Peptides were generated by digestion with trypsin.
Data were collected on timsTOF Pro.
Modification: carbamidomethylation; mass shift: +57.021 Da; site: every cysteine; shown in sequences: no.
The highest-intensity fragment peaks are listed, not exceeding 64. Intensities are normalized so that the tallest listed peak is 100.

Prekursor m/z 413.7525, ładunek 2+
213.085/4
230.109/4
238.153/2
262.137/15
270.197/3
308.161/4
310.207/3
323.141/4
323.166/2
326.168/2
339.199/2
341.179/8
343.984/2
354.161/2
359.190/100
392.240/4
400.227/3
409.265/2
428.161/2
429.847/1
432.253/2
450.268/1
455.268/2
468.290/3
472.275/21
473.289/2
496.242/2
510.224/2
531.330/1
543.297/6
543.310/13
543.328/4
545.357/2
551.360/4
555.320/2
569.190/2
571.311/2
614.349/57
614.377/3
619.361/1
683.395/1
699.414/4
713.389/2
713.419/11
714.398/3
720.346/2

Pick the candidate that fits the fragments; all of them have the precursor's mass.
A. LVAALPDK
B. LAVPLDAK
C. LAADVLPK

(A)

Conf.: 99%
Peak identities: {"y2": 262.137, "y3": 359.190, "y4": 472.275, "y5": 543.310, "y6": 614.349, "y7": 713.419, "y3-H2O": 341.179, "int PD": 213.085, "int LPD": 326.168}